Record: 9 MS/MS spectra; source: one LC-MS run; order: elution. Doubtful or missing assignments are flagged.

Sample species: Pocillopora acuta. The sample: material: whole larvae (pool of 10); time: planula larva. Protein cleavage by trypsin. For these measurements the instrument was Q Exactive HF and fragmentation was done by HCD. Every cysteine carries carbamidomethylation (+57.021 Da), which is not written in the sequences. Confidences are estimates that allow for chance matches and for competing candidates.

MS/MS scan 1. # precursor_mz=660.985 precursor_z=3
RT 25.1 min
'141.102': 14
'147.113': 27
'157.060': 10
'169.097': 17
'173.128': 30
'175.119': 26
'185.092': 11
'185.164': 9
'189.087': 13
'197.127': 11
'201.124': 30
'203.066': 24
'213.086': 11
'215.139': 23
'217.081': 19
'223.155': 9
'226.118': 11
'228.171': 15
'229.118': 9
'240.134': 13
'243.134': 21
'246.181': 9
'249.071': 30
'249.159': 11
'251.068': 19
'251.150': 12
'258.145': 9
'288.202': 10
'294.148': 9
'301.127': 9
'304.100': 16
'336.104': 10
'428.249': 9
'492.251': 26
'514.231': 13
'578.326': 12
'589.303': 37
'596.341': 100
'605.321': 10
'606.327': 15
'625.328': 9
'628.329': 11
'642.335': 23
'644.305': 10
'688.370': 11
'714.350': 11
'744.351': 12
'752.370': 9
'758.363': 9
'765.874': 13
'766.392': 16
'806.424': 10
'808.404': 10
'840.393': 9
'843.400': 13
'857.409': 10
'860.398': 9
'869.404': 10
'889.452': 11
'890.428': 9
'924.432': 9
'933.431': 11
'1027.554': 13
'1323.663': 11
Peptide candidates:
1) IEDEEKLETSELSDDVK at M+2 (confidence 85%)
2) other (confidence 15%)
Monoisotopic mass: 1977.9266 Da; Share of listed intensity explained: 15%; Precursor neutral mass: 1979.933 Da (M+2 peak)
Fragment ions:
'141.102': 14 unassigned
'147.113': 27 y1
'157.060': 10 unassigned
'169.097': 17 unassigned
'173.128': 30 unassigned
'175.119': 26 unassigned
'185.092': 11 unassigned
'185.164': 9 unassigned
'189.087': 13 unassigned
'197.127': 11 unassigned
'201.124': 30 unassigned
'203.066': 24 unassigned
'213.086': 11 unassigned
'215.139': 23 a2
'217.081': 19 unassigned
'223.155': 9 unassigned
'226.118': 11 unassigned
'228.171': 15 y2-H2O
'229.118': 9 unassigned
'240.134': 13 unassigned
'243.134': 21 b2
'246.181': 9 y2
'249.071': 30 unassigned
'249.159': 11 unassigned
'251.068': 19 unassigned
'251.150': 12 unassigned
'258.145': 9 unassigned
'288.202': 10 unassigned
'294.148': 9 unassigned
'301.127': 9 unassigned
'304.100': 16 unassigned
'336.104': 10 unassigned
'428.249': 9 unassigned
'492.251': 26 unassigned
'514.231': 13 unassigned
'578.326': 12 unassigned
'589.303': 37 unassigned
'596.341': 100 unassigned
'605.321': 10 unassigned
'606.327': 15 unassigned
'625.328': 9 unassigned
'628.329': 11 unassigned
'642.335': 23 unassigned
'644.305': 10 unassigned
'688.370': 11 unassigned
'714.350': 11 unassigned
'744.351': 12 b6
'752.370': 9 unassigned
'758.363': 9 unassigned
'765.874': 13 unassigned
'766.392': 16 unassigned
'806.424': 10 unassigned
'808.404': 10 unassigned
'840.393': 9 b7-NH3
'843.400': 13 unassigned
'857.409': 10 unassigned
'860.398': 9 y15-NH3++
'869.404': 10 unassigned
'889.452': 11 unassigned
'890.428': 9 unassigned
'924.432': 9 y16-H2O++
'933.431': 11 y16++
'1027.554': 13 unassigned
'1323.663': 11 unassigned

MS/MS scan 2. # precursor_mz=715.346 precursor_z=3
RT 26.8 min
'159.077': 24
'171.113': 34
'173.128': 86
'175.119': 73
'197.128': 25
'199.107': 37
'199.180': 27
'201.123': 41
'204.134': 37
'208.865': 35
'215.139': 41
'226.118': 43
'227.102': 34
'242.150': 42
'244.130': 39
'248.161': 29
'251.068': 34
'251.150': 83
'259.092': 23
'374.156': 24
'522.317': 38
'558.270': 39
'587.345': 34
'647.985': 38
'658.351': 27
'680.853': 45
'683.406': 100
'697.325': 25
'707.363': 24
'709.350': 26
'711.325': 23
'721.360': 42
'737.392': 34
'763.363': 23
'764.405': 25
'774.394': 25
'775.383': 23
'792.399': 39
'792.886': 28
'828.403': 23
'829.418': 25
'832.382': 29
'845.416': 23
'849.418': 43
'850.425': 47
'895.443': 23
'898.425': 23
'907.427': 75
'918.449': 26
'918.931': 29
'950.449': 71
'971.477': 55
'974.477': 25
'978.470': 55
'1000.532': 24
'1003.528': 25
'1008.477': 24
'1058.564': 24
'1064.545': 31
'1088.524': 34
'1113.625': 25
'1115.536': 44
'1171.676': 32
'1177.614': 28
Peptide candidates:
1) KDPNSEELDHDVHFYIGK at M+1 (confidence 25%)
2) other (confidence 75%)
Precursor neutral mass: 2143.016 Da (M+1 peak)
Fragment ions:
'159.077': 24 unassigned
'171.113': 34 unassigned
'173.128': 86 unassigned
'175.119': 73 unassigned
'197.128': 25 unassigned
'199.107': 37 unassigned
'199.180': 27 unassigned
'201.123': 41 unassigned
'204.134': 37 y2
'208.865': 35 unassigned
'215.139': 41 unassigned
'226.118': 43 b2-H2O
'227.102': 34 b2-NH3
'242.150': 42 unassigned
'244.130': 39 b2
'248.161': 29 unassigned
'251.068': 34 unassigned
'251.150': 83 unassigned
'259.092': 23 unassigned
'374.156': 24 unassigned
'522.317': 38 unassigned
'558.270': 39 unassigned
'587.345': 34 unassigned
'647.985': 38 unassigned
'658.351': 27 unassigned
'680.853': 45 unassigned
'683.406': 100 unassigned
'697.325': 25 unassigned
'707.363': 24 unassigned
'709.350': 26 unassigned
'711.325': 23 unassigned
'721.360': 42 unassigned
'737.392': 34 unassigned
'763.363': 23 unassigned
'764.405': 25 y6
'774.394': 25 unassigned
'775.383': 23 unassigned
'792.399': 39 unassigned
'792.886': 28 y13-NH3++
'828.403': 23 unassigned
'829.418': 25 unassigned
'832.382': 29 b14++
'845.416': 23 unassigned
'849.418': 43 unassigned
'850.425': 47 unassigned
'895.443': 23 unassigned
'898.425': 23 unassigned
'907.427': 75 unassigned
'918.449': 26 unassigned
'918.931': 29 unassigned
'950.449': 71 y16++
'971.477': 55 unassigned
'974.477': 25 unassigned
'978.470': 55 unassigned
'1000.532': 24 unassigned
'1003.528': 25 unassigned
'1008.477': 24 unassigned
'1058.564': 24 unassigned
'1064.545': 31 unassigned
'1088.524': 34 unassigned
'1113.625': 25 unassigned
'1115.536': 44 unassigned
'1171.676': 32 unassigned
'1177.614': 28 unassigned

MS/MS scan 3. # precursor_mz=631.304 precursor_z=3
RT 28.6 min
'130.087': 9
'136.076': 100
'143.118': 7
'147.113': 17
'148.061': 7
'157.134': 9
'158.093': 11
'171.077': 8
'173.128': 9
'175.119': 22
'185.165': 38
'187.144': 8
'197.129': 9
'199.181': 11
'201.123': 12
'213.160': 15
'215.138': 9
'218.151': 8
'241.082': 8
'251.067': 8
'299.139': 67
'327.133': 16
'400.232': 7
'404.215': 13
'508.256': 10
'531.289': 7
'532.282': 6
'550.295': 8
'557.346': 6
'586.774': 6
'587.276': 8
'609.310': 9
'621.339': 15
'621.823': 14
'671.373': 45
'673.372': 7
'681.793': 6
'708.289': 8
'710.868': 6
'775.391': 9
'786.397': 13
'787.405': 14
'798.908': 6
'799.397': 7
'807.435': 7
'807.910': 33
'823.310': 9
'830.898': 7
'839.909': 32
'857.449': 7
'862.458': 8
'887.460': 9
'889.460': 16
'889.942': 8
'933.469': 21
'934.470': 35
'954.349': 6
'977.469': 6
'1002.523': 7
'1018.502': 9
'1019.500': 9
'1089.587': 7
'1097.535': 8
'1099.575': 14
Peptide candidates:
1) IKVDGPVVEMDGDEMTR at M+1 (confidence 60%)
2) other (confidence 40%)
Precursor neutral mass: 1890.890 Da (M+1 peak)
Fragment ions:
'130.087': 9 unassigned
'136.076': 100 unassigned
'143.118': 7 unassigned
'147.113': 17 unassigned
'148.061': 7 unassigned
'157.134': 9 unassigned
'158.093': 11 y1-NH3
'171.077': 8 unassigned
'173.128': 9 unassigned
'175.119': 22 y1
'185.165': 38 unassigned
'187.144': 8 unassigned
'197.129': 9 unassigned
'199.181': 11 unassigned
'201.123': 12 unassigned
'213.160': 15 unassigned
'215.138': 9 unassigned
'218.151': 8 unassigned
'241.082': 8 unassigned
'251.067': 8 unassigned
'299.139': 67 unassigned
'327.133': 16 unassigned
'400.232': 7 unassigned
'404.215': 13 unassigned
'508.256': 10 unassigned
'531.289': 7 unassigned
'532.282': 6 unassigned
'550.295': 8 unassigned
'557.346': 6 unassigned
'586.774': 6 unassigned
'587.276': 8 unassigned
'609.310': 9 unassigned
'621.339': 15 unassigned
'621.823': 14 unassigned
'671.373': 45 unassigned
'673.372': 7 unassigned
'681.793': 6 unassigned
'708.289': 8 y6
'710.868': 6 unassigned
'775.391': 9 unassigned
'786.397': 13 unassigned
'787.405': 14 unassigned
'798.908': 6 unassigned
'799.397': 7 unassigned
'807.435': 7 unassigned
'807.910': 33 unassigned
'823.310': 9 y7
'830.898': 7 unassigned
'839.909': 32 unassigned
'857.449': 7 unassigned
'862.458': 8 unassigned
'887.460': 9 unassigned
'889.460': 16 unassigned
'889.942': 8 unassigned
'933.469': 21 unassigned
'934.470': 35 unassigned
'954.349': 6 y8
'977.469': 6 unassigned
'1002.523': 7 unassigned
'1018.502': 9 unassigned
'1019.500': 9 unassigned
'1089.587': 7 unassigned
'1097.535': 8 unassigned
'1099.575': 14 unassigned

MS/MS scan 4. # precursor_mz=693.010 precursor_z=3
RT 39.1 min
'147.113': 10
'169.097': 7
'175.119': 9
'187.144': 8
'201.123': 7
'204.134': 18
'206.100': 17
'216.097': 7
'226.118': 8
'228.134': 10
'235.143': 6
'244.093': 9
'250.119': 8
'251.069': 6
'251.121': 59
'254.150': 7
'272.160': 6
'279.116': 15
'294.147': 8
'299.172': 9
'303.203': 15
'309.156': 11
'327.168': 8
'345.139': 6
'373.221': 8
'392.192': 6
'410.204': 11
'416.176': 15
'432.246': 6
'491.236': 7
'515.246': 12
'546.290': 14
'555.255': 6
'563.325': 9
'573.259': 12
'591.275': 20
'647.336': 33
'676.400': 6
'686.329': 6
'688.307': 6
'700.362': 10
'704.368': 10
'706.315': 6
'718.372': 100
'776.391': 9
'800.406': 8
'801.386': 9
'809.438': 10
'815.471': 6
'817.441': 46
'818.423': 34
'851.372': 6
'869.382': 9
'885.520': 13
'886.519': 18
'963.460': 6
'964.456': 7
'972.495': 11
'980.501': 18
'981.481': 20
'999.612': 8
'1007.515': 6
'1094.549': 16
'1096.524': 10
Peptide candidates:
1) MFPAGTTYLNYVATNEVGK at M+1 (confidence 99%)
Monoisotopic mass: 2075.0034 Da; Share of listed intensity explained: 58%; From protein: Uncharacterized protein (pdam_00023982, A0A3M6UMP9); Precursor neutral mass: 2076.008 Da (M+1 peak)
Fragment ions:
'147.113': 10 y1
'169.097': 7 internal PA
'175.119': 9 unassigned
'187.144': 8 unassigned
'201.123': 7 unassigned
'204.134': 18 y2
'206.100': 17 unassigned
'216.097': 7 internal TN
'226.118': 8 internal PAG
'228.134': 10 internal LN
'235.143': 6 unassigned
'244.093': 9 internal NE
'250.119': 8 unassigned
'251.069': 6 unassigned
'251.121': 59 a2
'254.150': 7 internal VAT-H2O
'272.160': 6 internal VAT
'279.116': 15 b2
'294.147': 8 unassigned
'299.172': 9 unassigned
'303.203': 15 y3
'309.156': 11 unassigned
'327.168': 8 internal PAGT
'345.139': 6 internal TNE
'373.221': 8 unassigned
'392.192': 6 unassigned
'410.204': 11 unassigned
'416.176': 15 internal ATNE
'432.246': 6 y4
'491.236': 7 unassigned
'515.246': 12 unassigned
'546.290': 14 y5
'555.255': 6 unassigned
'563.325': 9 unassigned
'573.259': 12 unassigned
'591.275': 20 internal PAGTTY
'647.336': 33 y6
'676.400': 6 unassigned
'686.329': 6 unassigned
'688.307': 6 b7-H2O
'700.362': 10 y7-H2O
'704.368': 10 unassigned
'706.315': 6 unassigned
'718.372': 100 y7
'776.391': 9 unassigned
'800.406': 8 unassigned
'801.386': 9 unassigned
'809.438': 10 unassigned
'815.471': 6 unassigned
'817.441': 46 y8
'818.423': 34 unassigned
'851.372': 6 b8-H2O
'869.382': 9 b8
'885.520': 13 unassigned
'886.519': 18 unassigned
'963.460': 6 unassigned
'964.456': 7 b9-H2O
'972.495': 11 unassigned
'980.501': 18 y9
'981.481': 20 unassigned
'999.612': 8 unassigned
'1007.515': 6 unassigned
'1094.549': 16 y10
'1096.524': 10 unassigned

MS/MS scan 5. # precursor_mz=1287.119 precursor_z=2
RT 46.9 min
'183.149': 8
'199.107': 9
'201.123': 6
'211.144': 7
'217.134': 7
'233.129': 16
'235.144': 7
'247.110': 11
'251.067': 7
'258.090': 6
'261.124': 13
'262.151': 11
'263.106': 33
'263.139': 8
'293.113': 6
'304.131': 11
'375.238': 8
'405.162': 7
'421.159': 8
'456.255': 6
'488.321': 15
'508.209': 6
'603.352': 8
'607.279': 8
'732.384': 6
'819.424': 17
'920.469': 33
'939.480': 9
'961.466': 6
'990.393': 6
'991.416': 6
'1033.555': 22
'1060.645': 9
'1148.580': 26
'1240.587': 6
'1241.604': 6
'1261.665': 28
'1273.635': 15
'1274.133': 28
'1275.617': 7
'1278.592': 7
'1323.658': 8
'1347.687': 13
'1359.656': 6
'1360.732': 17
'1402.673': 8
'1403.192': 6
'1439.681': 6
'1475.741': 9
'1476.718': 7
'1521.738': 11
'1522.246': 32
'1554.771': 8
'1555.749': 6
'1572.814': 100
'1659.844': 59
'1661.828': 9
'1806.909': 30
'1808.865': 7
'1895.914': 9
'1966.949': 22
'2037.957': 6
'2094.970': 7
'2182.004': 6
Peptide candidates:
1) VYESGACFSPDVLDITSEDILSR (confidence 90%)
Monoisotopic mass: 2572.2003 Da; Share of listed intensity explained: 55%; Precursor neutral mass: 2572.223 Da; Peptide ends: one end was not made by the enzyme
Fragment ions:
'183.149': 8 unassigned
'199.107': 9 unassigned
'201.123': 6 internal LS
'211.144': 7 unassigned
'217.134': 7 unassigned
'233.129': 16 unassigned
'235.144': 7 a2
'247.110': 11 unassigned
'251.067': 7 unassigned
'258.090': 6 unassigned
'261.124': 13 unassigned
'262.151': 11 y2
'263.106': 33 unassigned
'263.139': 8 b2
'293.113': 6 internal YE
'304.131': 11 unassigned
'375.238': 8 y3
'405.162': 7 unassigned
'421.159': 8 unassigned
'456.255': 6 unassigned
'488.321': 15 y4
'508.209': 6 unassigned
'603.352': 8 y5
'607.279': 8 b6
'732.384': 6 y6
'819.424': 17 y7
'920.469': 33 y8
'939.480': 9 unassigned
'961.466': 6 unassigned
'990.393': 6 unassigned
'991.416': 6 unassigned
'1033.555': 22 y9
'1060.645': 9 unassigned
'1148.580': 26 y10
'1240.587': 6 unassigned
'1241.604': 6 unassigned
'1261.665': 28 y11
'1273.635': 15 unassigned
'1274.133': 28 unassigned
'1275.617': 7 unassigned
'1278.592': 7 precursor-NH3++
'1323.658': 8 unassigned
'1347.687': 13 unassigned
'1359.656': 6 unassigned
'1360.732': 17 y12
'1402.673': 8 unassigned
'1403.192': 6 unassigned
'1439.681': 6 unassigned
'1475.741': 9 y13
'1476.718': 7 unassigned
'1521.738': 11 unassigned
'1522.246': 32 unassigned
'1554.771': 8 unassigned
'1555.749': 6 unassigned
'1572.814': 100 y14
'1659.844': 59 y15
'1661.828': 9 unassigned
'1806.909': 30 y16
'1808.865': 7 unassigned
'1895.914': 9 unassigned
'1966.949': 22 y17
'2037.957': 6 y18
'2094.970': 7 y19
'2182.004': 6 y20

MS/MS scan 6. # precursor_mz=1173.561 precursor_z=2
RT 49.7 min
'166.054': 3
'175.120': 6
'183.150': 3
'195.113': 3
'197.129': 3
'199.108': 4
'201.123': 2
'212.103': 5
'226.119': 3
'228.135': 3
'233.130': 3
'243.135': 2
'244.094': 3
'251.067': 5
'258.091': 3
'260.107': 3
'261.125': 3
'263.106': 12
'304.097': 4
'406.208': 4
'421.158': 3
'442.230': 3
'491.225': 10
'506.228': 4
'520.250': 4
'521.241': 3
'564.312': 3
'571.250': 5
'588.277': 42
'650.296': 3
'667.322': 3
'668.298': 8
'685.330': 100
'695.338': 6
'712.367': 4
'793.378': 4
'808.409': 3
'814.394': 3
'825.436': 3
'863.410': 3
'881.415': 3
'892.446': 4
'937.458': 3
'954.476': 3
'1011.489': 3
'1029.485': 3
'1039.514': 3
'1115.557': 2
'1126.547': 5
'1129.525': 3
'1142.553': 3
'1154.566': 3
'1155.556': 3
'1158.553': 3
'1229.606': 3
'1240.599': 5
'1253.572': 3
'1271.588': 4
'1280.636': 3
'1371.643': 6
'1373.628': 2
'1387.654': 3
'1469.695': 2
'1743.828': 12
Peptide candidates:
1) LAANVNEIEGMELFEPPPNNF at M+1 (confidence 90%)
Monoisotopic mass: 2344.1045 Da; Share of listed intensity explained: 62%; Precursor neutral mass: 2345.107 Da (M+1 peak)
Fragment ions:
'166.054': 3 unassigned
'175.120': 6 unassigned
'183.150': 3 unassigned
'195.113': 3 internal PP
'197.129': 3 unassigned
'199.108': 4 unassigned
'201.123': 2 unassigned
'212.103': 5 internal PN
'226.119': 3 unassigned
'228.135': 3 unassigned
'233.130': 3 unassigned
'243.135': 2 internal EI
'244.094': 3 internal NE
'251.067': 5 unassigned
'258.091': 3 unassigned
'260.107': 3 unassigned
'261.125': 3 unassigned
'263.106': 12 y2-NH3
'304.097': 4 unassigned
'406.208': 4 internal PPPN
'421.158': 3 unassigned
'442.230': 3 unassigned
'491.225': 10 y4
'506.228': 4 unassigned
'520.250': 4 internal PPPNN
'521.241': 3 internal MELF
'564.312': 3 unassigned
'571.250': 5 y5-NH3
'588.277': 42 y5
'650.296': 3 unassigned
'667.322': 3 unassigned
'668.298': 8 y6-NH3
'685.330': 100 y6
'695.338': 6 b7-NH3
'712.367': 4 b7
'793.378': 4 unassigned
'808.409': 3 b8-NH3
'814.394': 3 unassigned
'825.436': 3 b8
'863.410': 3 unassigned
'881.415': 3 unassigned
'892.446': 4 unassigned
'937.458': 3 b9-NH3
'954.476': 3 b9
'1011.489': 3 unassigned
'1029.485': 3 unassigned
'1039.514': 3 unassigned
'1115.557': 2 unassigned
'1126.547': 5 unassigned
'1129.525': 3 unassigned
'1142.553': 3 b11
'1154.566': 3 unassigned
'1155.556': 3 unassigned
'1158.553': 3 unassigned
'1229.606': 3 unassigned
'1240.599': 5 unassigned
'1253.572': 3 b12-H2O
'1271.588': 4 b12
'1280.636': 3 unassigned
'1371.643': 6 unassigned
'1373.628': 2 y12-H2O
'1387.654': 3 unassigned
'1469.695': 2 unassigned
'1743.828': 12 unassigned

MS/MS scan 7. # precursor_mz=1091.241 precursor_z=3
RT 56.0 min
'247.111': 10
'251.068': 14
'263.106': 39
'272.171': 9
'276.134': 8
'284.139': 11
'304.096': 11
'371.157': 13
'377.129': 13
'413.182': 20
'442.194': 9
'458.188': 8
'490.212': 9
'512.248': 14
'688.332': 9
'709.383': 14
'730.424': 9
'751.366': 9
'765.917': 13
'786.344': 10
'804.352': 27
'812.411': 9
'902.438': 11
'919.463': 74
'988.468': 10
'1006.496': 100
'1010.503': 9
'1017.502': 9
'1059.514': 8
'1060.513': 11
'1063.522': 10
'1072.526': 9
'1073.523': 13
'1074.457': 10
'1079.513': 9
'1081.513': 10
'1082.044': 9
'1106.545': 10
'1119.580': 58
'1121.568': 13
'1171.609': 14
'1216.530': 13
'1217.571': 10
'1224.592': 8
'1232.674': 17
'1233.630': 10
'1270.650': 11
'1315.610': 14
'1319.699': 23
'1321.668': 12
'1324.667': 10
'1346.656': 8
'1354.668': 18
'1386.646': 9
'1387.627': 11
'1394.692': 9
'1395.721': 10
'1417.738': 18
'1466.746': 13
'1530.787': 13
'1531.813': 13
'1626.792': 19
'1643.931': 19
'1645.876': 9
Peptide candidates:
1) LRPLSYPQTDVFLICFSLISPASFENVR at M+2 (confidence 90%)
Monoisotopic mass: 3268.6955 Da; Share of listed intensity explained: 48%; From protein: Ras-related C3 botulinum toxin substrate 1 (pdam_00000553, A0A3M6TYE7); Precursor neutral mass: 3270.701 Da (M+2 peak)
Fragment ions:
'247.111': 10 unassigned
'251.068': 14 unassigned
'263.106': 39 unassigned
'272.171': 9 unassigned
'276.134': 8 unassigned
'284.139': 11 unassigned
'304.096': 11 unassigned
'371.157': 13 unassigned
'377.129': 13 unassigned
'413.182': 20 unassigned
'442.194': 9 internal PQTD
'458.188': 8 unassigned
'490.212': 9 unassigned
'512.248': 14 unassigned
'688.332': 9 internal PQTDVF
'709.383': 14 b12++
'730.424': 9 b6
'751.366': 9 y6
'765.917': 13 b13++
'786.344': 10 unassigned
'804.352': 27 unassigned
'812.411': 9 unassigned
'902.438': 11 y8-NH3
'919.463': 74 y8
'988.468': 10 y9-H2O
'1006.496': 100 y9
'1010.503': 9 b17-H2O++
'1017.502': 9 unassigned
'1059.514': 8 unassigned
'1060.513': 11 unassigned
'1063.522': 10 unassigned
'1072.526': 9 unassigned
'1073.523': 13 unassigned
'1074.457': 10 unassigned
'1079.513': 9 unassigned
'1081.513': 10 unassigned
'1082.044': 9 unassigned
'1106.545': 10 unassigned
'1119.580': 58 y10
'1121.568': 13 unassigned
'1171.609': 14 b10
'1216.530': 13 unassigned
'1217.571': 10 unassigned
'1224.592': 8 unassigned
'1232.674': 17 y11
'1233.630': 10 unassigned
'1270.650': 11 y22++
'1315.610': 14 unassigned
'1319.699': 23 y12
'1321.668': 12 unassigned
'1324.667': 10 unassigned
'1346.656': 8 unassigned
'1354.668': 18 unassigned
'1386.646': 9 unassigned
'1387.627': 11 unassigned
'1394.692': 9 unassigned
'1395.721': 10 y24++
'1417.738': 18 b12
'1466.746': 13 y13
'1530.787': 13 unassigned
'1531.813': 13 unassigned
'1626.792': 19 y14
'1643.931': 19 b14
'1645.876': 9 unassigned

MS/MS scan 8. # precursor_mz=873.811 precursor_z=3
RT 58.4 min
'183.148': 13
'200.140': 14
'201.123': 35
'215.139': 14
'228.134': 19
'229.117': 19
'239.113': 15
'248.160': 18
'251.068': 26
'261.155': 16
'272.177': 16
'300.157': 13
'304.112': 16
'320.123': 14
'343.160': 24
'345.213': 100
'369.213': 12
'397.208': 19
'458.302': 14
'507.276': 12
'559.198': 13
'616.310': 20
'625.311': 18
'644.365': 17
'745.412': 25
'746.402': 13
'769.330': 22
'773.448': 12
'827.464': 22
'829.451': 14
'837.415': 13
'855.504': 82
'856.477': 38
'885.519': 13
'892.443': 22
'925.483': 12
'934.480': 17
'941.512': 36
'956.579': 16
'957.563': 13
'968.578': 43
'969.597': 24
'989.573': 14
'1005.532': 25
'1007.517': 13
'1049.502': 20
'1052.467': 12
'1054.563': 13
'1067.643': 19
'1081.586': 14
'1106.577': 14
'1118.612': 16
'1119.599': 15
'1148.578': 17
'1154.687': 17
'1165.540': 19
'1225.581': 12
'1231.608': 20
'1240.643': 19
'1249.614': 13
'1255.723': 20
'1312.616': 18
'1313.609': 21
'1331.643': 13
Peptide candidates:
1) THPWLDLADVTLTSVLPIEIVER at M+2 (confidence 90%)
Monoisotopic mass: 2616.4163 Da; Share of listed intensity explained: 26%; Precursor neutral mass: 2618.411 Da (M+2 peak)
Fragment ions:
'183.148': 13 unassigned
'200.140': 14 unassigned
'201.123': 35 unassigned
'215.139': 14 unassigned
'228.134': 19 unassigned
'229.117': 19 unassigned
'239.113': 15 b2
'248.160': 18 unassigned
'251.068': 26 unassigned
'261.155': 16 unassigned
'272.177': 16 unassigned
'300.157': 13 internal DLA
'304.112': 16 unassigned
'320.123': 14 unassigned
'343.160': 24 unassigned
'345.213': 100 unassigned
'369.213': 12 unassigned
'397.208': 19 unassigned
'458.302': 14 unassigned
'507.276': 12 unassigned
'559.198': 13 unassigned
'616.310': 20 b11-H2O++
'625.311': 18 b11++
'644.365': 17 unassigned
'745.412': 25 unassigned
'746.402': 13 unassigned
'769.330': 22 unassigned
'773.448': 12 unassigned
'827.464': 22 unassigned
'829.451': 14 unassigned
'837.415': 13 unassigned
'855.504': 82 y7
'856.477': 38 unassigned
'885.519': 13 unassigned
'892.443': 22 unassigned
'925.483': 12 unassigned
'934.480': 17 b8
'941.512': 36 unassigned
'956.579': 16 unassigned
'957.563': 13 unassigned
'968.578': 43 y8
'969.597': 24 unassigned
'989.573': 14 unassigned
'1005.532': 25 unassigned
'1007.517': 13 unassigned
'1049.502': 20 b9
'1052.467': 12 unassigned
'1054.563': 13 unassigned
'1067.643': 19 y9
'1081.586': 14 unassigned
'1106.577': 14 unassigned
'1118.612': 16 unassigned
'1119.599': 15 unassigned
'1148.578': 17 b10
'1154.687': 17 y10
'1165.540': 19 unassigned
'1225.581': 12 unassigned
'1231.608': 20 b11-H2O
'1240.643': 19 unassigned
'1249.614': 13 b11
'1255.723': 20 y11
'1312.616': 18 unassigned
'1313.609': 21 unassigned
'1331.643': 13 unassigned

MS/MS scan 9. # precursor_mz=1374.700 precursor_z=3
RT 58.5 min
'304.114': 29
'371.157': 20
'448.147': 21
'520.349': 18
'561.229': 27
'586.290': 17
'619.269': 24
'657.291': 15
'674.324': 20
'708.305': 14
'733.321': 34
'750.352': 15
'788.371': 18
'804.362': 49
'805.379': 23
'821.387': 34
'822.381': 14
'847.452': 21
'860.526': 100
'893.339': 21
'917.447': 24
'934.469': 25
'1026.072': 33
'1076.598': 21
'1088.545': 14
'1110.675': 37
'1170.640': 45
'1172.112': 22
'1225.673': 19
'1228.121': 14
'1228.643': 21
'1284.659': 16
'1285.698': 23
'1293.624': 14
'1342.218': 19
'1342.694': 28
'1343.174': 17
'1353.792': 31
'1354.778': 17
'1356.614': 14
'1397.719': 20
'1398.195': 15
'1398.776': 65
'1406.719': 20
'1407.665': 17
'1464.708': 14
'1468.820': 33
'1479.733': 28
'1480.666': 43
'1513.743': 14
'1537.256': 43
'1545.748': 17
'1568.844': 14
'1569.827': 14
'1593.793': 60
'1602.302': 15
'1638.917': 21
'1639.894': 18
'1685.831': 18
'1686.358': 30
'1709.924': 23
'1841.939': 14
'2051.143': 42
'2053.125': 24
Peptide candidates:
1) FLLDNM(ox)AIIDFQDLDGMTPLMAAVDKDHLPTAAFLLK at M+2 (confidence 95%)
Monoisotopic mass: 4119.0771 Da; Share of listed intensity explained: 51%; From protein: Uncharacterized protein (pdam_00013787, A0A3M6UFL9); Precursor neutral mass: 4121.078 Da (M+2 peak)
Fragment ions:
'304.114': 29 unassigned
'371.157': 20 unassigned
'448.147': 21 internal DNM(ox)A
'520.349': 18 y4
'561.229': 27 unassigned
'586.290': 17 b5-NH3
'619.269': 24 unassigned
'657.291': 15 unassigned
'674.324': 20 unassigned
'708.305': 14 unassigned
'733.321': 34 b6-NH3
'750.352': 15 b6
'788.371': 18 unassigned
'804.362': 49 b7-NH3
'805.379': 23 unassigned
'821.387': 34 b7
'822.381': 14 unassigned
'847.452': 21 unassigned
'860.526': 100 y8
'893.339': 21 unassigned
'917.447': 24 b8-NH3
'934.469': 25 b8
'1026.072': 33 y19++
'1076.598': 21 y20++
'1088.545': 14 unassigned
'1110.675': 37 y10
'1170.640': 45 y22++
'1172.112': 22 unassigned
'1225.673': 19 y11
'1228.121': 14 y23++
'1228.643': 21 unassigned
'1284.659': 16 y24++
'1285.698': 23 unassigned
'1293.624': 14 unassigned
'1342.218': 19 y25++
'1342.694': 28 unassigned
'1343.174': 17 unassigned
'1353.792': 31 y12
'1354.778': 17 unassigned
'1356.614': 14 unassigned
'1397.719': 20 y26-NH3++
'1398.195': 15 unassigned
'1398.776': 65 unassigned
'1406.719': 20 unassigned
'1407.665': 17 unassigned
'1464.708': 14 unassigned
'1468.820': 33 y13
'1479.733': 28 y27++
'1480.666': 43 unassigned
'1513.743': 14 unassigned
'1537.256': 43 y28++
'1545.748': 17 unassigned
'1568.844': 14 unassigned
'1569.827': 14 unassigned
'1593.793': 60 y29++
'1602.302': 15 unassigned
'1638.917': 21 y15
'1639.894': 18 unassigned
'1685.831': 18 unassigned
'1686.358': 30 unassigned
'1709.924': 23 unassigned
'1841.939': 14 unassigned
'2051.143': 42 y19
'2053.125': 24 unassigned